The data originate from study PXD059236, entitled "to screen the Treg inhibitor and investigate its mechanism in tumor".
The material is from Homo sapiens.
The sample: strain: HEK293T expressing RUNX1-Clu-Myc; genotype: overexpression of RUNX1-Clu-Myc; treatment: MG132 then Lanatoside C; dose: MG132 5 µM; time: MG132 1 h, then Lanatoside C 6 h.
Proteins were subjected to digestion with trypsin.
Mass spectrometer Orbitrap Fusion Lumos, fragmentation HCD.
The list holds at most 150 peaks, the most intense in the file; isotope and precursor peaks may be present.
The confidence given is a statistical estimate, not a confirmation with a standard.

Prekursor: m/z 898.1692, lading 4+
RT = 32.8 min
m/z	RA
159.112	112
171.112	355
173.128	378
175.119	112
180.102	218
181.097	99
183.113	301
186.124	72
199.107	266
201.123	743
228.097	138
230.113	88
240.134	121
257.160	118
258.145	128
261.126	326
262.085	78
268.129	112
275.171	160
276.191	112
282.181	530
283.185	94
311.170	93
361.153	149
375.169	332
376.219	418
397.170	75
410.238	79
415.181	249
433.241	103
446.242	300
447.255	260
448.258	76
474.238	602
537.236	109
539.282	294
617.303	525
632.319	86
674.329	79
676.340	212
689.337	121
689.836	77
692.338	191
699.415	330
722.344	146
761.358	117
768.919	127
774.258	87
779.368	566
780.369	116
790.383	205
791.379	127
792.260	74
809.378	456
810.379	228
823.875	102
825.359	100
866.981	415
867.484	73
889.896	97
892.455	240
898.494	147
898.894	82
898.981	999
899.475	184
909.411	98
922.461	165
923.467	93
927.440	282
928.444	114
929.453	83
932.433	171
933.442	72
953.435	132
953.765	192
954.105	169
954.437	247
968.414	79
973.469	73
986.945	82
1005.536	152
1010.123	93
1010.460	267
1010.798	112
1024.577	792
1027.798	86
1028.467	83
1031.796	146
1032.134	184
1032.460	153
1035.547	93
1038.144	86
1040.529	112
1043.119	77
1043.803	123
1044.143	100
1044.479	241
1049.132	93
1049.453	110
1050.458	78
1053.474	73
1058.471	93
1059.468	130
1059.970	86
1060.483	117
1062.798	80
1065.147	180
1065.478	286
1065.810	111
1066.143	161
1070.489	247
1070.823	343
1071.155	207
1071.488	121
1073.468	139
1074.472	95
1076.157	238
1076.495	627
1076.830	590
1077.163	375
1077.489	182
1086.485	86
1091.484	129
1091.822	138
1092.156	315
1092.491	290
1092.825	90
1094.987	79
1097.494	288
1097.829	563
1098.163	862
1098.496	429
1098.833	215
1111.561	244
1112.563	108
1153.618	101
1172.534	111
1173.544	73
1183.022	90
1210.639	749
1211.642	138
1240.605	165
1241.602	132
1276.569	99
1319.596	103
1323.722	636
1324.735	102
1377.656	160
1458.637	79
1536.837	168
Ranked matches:
#1 LSVPTSEW[+31.9898]QRGDVFTC[+57.0215]SVMHEALHNHYTQK	25%
#2 LSVPTSEWQRGDVFTC[+57.0215]SVM[+31.9898]HEALHNHYTQK	10%
Positional isomers that this scan does not fully resolve.
Precursor neutral mass: 3588.648 Da
Annotated peaks, assuming the first: 275.17 is y2 | 376.22 is y3 | 539.28 is y4 | 676.34 is y5 | 790.38 is y6 | 927.44 is y7 | 1040.53 is y8 | 1111.56 is y9 | 1240.61 is y10 | 1377.66 is y11 | 689.34 is y11++ | 1065.15 is y26+++ | 1097.49 is y27+++ | 201.12 is b2 | 932.43 is b8 | 257.16 is y2-H2O | 258.15 is y2-NH3 | 180.10 is y3-NH3++ | 183.11 is b2-H2O | 282.18 is b3-H2O | 809.38 is b14-NH3++ | 173.13 is a2 | 415.18 is internal-PTSE | 283.19 is b3-H2O 13C | 689.84 is y11++ 13C | 791.38 is y6 13C | 928.44 is y7 13C | 929.45 is y7 13C2 | 933.44 is b8 13C | 1065.48 is y26+++ 13C | 1065.81 is y26+++ 13C2 | 1066.14 is y26+++ 13C3 | 1097.83 is y27+++ 13C | 1098.16 is y27+++ 13C2 | 1098.50 is y27+++ 13C3 | 1112.56 is y9 13C | 1241.60 is y10 13C